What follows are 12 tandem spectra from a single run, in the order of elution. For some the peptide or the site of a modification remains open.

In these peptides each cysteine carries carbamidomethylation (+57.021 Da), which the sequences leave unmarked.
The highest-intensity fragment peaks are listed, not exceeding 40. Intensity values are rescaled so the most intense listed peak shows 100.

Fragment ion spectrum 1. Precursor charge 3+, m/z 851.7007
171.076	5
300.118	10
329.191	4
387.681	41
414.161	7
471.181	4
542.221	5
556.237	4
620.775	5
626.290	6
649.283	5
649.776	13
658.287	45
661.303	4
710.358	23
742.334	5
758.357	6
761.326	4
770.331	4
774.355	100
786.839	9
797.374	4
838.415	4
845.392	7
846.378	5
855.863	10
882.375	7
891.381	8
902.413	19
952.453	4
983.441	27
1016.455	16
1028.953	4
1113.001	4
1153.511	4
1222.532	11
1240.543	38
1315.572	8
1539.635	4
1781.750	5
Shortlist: not identified
Measured neutral mass: 2552.080 Da

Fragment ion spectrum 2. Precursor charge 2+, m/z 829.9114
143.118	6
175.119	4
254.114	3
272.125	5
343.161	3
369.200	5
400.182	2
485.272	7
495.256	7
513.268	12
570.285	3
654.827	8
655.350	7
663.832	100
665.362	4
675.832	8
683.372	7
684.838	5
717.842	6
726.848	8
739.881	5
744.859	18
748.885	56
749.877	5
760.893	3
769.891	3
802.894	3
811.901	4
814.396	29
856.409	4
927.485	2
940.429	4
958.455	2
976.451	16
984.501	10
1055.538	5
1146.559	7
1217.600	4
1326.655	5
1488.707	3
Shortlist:
- SVPTGAGTRRDECPR, probability 50%
- other, probability 50%
Measured neutral mass: 1657.808 Da
Ions assigned:
143.118	6	unassigned
175.119	4	y1
254.114	3	unassigned
272.125	5	unassigned
343.161	3	unassigned
369.200	5	unassigned
400.182	2	unassigned
485.272	7	a6
495.256	7	b6-H2O
513.268	12	b6
570.285	3	b7
654.827	8	unassigned
655.350	7	unassigned
663.832	100	unassigned
665.362	4	unassigned
675.832	8	unassigned
683.372	7	unassigned
684.838	5	unassigned
717.842	6	unassigned
726.848	8	unassigned
739.881	5	unassigned
744.859	18	unassigned
748.885	56	unassigned
749.877	5	unassigned
760.893	3	unassigned
769.891	3	unassigned
802.894	3	unassigned
811.901	4	unassigned
814.396	29	unassigned
856.409	4	unassigned
927.485	2	unassigned
940.429	4	unassigned
958.455	2	unassigned
976.451	16	unassigned
984.501	10	unassigned
1055.538	5	unassigned
1146.559	7	y9
1217.600	4	y10
1326.655	5	unassigned
1488.707	3	unassigned

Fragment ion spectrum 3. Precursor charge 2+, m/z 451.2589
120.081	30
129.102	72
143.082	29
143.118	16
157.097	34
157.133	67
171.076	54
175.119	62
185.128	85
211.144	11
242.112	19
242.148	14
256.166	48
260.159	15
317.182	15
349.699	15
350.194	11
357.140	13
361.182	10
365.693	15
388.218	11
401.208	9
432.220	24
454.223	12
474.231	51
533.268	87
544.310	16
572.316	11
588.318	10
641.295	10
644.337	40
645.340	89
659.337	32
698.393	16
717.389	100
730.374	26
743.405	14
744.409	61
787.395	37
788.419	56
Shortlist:
- LAALTAADR, probability 95%
Monoisotopic mass: 900.5029 Da
Measured neutral mass: 900.503 Da
Stretches of unproven order: A7-D8
Ions assigned:
120.081	30	unassigned
129.102	72	unassigned
143.082	29	int. AA
143.118	16	unassigned
157.097	34	unassigned
157.133	67	a2
171.076	54	unassigned
175.119	62	y1
185.128	85	b2
211.144	11	unassigned
242.112	19	unassigned
242.148	14	unassigned
256.166	48	b3
260.159	15	unassigned
317.182	15	unassigned
349.699	15	unassigned
350.194	11	y7-H2O++
357.140	13	unassigned
361.182	10	y3
365.693	15	unassigned
388.218	11	unassigned
401.208	9	unassigned
432.220	24	y4
454.223	12	unassigned
474.231	51	unassigned
533.268	87	y5
544.310	16	unassigned
572.316	11	unassigned
588.318	10	unassigned
641.295	10	unassigned
644.337	40	unassigned
645.340	89	unassigned
659.337	32	unassigned
698.393	16	unassigned
717.389	100	y7
730.374	26	unassigned
743.405	14	unassigned
744.409	61	unassigned
787.395	37	unassigned
788.419	56	y8

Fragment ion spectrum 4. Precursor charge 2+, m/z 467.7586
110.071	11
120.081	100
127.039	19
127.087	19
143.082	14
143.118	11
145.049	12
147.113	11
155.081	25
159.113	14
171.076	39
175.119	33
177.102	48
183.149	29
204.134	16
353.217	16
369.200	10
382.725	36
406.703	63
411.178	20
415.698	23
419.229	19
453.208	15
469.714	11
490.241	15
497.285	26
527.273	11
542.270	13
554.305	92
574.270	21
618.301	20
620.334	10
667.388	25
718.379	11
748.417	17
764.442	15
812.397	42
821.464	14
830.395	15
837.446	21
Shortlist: unassigned
Measured neutral mass: 933.503 Da

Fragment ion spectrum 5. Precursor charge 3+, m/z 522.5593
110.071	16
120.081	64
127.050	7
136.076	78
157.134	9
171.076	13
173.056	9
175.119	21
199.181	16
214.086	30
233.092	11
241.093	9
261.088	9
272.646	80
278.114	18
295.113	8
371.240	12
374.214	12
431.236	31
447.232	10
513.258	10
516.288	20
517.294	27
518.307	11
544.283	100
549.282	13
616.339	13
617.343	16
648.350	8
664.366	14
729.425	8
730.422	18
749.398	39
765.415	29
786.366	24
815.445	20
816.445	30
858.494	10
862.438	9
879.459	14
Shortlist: unknown
Measured neutral mass: 1564.656 Da

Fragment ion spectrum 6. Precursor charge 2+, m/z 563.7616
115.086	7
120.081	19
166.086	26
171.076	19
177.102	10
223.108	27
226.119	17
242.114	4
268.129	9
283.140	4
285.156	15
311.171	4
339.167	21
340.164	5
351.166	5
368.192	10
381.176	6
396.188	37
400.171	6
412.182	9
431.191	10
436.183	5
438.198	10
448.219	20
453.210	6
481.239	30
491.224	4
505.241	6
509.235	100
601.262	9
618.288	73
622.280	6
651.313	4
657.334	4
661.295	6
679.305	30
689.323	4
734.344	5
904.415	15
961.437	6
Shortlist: not identified
Measured neutral mass: 1125.509 Da

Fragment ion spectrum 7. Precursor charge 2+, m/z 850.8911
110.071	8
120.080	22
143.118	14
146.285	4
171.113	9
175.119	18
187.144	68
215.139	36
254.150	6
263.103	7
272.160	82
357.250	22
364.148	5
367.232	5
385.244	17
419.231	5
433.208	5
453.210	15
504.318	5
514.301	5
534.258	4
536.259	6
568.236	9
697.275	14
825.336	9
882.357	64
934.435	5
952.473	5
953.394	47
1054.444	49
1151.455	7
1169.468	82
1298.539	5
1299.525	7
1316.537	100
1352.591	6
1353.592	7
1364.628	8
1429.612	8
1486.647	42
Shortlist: no peptide assigned
Measured neutral mass: 1699.768 Da

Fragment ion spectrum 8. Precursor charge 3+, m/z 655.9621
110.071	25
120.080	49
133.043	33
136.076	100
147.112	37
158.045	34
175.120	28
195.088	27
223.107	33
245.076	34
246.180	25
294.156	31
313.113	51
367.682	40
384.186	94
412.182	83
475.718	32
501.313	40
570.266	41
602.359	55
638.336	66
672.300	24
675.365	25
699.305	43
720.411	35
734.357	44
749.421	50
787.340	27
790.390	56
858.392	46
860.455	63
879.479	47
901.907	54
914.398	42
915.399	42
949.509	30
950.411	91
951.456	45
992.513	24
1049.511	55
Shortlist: unidentified
Measured neutral mass: 1964.864 Da
Several fragments fit a peptide of similar m/z: GHVFEESQVAGTPMFVVK (3+, m/z 654.66): y1 (147.112); b2 (195.088); y2 (246.180); b3 (294.156); b5 (570.266); b6 (699.305); y6 (720.411); b8 (914.398)

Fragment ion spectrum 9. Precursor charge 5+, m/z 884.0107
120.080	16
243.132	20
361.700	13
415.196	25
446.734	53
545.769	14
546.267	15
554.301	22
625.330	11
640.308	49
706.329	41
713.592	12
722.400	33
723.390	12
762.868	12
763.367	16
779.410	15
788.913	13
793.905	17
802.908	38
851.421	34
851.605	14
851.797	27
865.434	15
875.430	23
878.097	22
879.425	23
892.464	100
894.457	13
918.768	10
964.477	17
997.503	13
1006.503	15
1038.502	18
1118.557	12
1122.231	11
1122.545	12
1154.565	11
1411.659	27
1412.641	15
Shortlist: unidentified
Measured neutral mass: 4415.017 Da

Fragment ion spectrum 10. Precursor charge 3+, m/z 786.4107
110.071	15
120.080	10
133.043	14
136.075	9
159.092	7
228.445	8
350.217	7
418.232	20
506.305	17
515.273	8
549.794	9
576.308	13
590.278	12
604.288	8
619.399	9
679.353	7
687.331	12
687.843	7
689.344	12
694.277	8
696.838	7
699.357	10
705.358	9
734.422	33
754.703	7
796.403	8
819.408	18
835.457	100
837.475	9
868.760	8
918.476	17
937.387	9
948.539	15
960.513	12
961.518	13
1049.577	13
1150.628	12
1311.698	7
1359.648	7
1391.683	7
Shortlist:
- VIHGVIDPESCTTIPYSELVK, probability 90%
Monoisotopic mass: 2356.1984 Da
Measured neutral mass: 2356.210 Da
Stretches of unproven order: V1-H3, G4-V5, P8-E9, S10-C11, P15-K21
Ions assigned:
110.071	15	imm H
120.080	10	unassigned
133.043	14	imm C(cam)
136.075	9	imm Y
159.092	7	unassigned
228.445	8	unassigned
350.217	7	b3
418.232	20	y7++
506.305	17	b5
515.273	8	b10-H2O++
549.794	9	unassigned
576.308	13	unassigned
590.278	12	int. PYSEL
604.288	8	b11++
619.399	9	b6
679.353	7	unassigned
687.331	12	unassigned
687.843	7	unassigned
689.344	12	unassigned
694.277	8	unassigned
696.838	7	unassigned
699.357	10	y12++
705.358	9	unassigned
734.422	33	b7
754.703	7	unassigned
796.403	8	unassigned
819.408	18	unassigned
835.457	100	y7
837.475	9	unassigned
868.760	8	unassigned
918.476	17	unassigned
937.387	9	unassigned
948.539	15	y8
960.513	12	b9
961.518	13	b9 iso1
1049.577	13	y9
1150.628	12	y10
1311.698	7	unassigned
1359.648	7	unassigned
1391.683	7	b13-H2O

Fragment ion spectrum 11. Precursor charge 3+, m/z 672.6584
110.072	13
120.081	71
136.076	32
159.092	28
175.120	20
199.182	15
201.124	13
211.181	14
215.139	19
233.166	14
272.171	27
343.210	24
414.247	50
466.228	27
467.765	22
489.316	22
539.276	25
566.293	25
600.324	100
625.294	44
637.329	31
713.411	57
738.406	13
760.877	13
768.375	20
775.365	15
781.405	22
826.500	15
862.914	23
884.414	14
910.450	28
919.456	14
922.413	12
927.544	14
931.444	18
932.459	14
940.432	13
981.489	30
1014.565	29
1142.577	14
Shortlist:
- FTEMEAVNIAESASELFK, probability 75%
- other, probability 25%
Measured neutral mass: 2014.953 Da
Ions assigned:
110.072	13	unassigned
120.081	71	imm F
136.076	32	unassigned
159.092	28	unassigned
175.120	20	unassigned
199.182	15	unassigned
201.124	13	unassigned
211.181	14	unassigned
215.139	19	unassigned
233.166	14	unassigned
272.171	27	unassigned
343.210	24	unassigned
414.247	50	unassigned
466.228	27	unassigned
467.765	22	unassigned
489.316	22	unassigned
539.276	25	y10-NH3++
566.293	25	unassigned
600.324	100	unassigned
625.294	44	unassigned
637.329	31	unassigned
713.411	57	unassigned
738.406	13	unassigned
760.877	13	unassigned
768.375	20	unassigned
775.365	15	unassigned
781.405	22	y7
826.500	15	unassigned
862.914	23	unassigned
884.414	14	y16++
910.450	28	y8
919.456	14	unassigned
922.413	12	b8
927.544	14	unassigned
931.444	18	unassigned
932.459	14	unassigned
940.432	13	unassigned
981.489	30	y9
1014.565	29	unassigned
1142.577	14	unassigned

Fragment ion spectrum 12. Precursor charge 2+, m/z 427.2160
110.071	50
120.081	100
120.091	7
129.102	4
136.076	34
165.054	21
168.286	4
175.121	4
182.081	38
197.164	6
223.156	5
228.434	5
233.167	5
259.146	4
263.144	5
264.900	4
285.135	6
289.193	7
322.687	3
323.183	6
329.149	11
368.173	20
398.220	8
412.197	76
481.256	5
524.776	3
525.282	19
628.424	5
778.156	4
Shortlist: no confident match
Measured neutral mass: 852.417 Da

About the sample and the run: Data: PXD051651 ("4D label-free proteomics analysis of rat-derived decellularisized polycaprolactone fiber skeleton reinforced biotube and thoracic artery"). Sample source (organism): Rattus norvegicus. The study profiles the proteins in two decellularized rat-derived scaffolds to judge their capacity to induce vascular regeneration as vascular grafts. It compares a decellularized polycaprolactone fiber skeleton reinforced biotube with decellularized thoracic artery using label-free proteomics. The sample: material: decellularized polycaprolactone fiber reinforced biotube. The digesting enzyme was trypsin. Instrument: Orbitrap Fusion, HCD.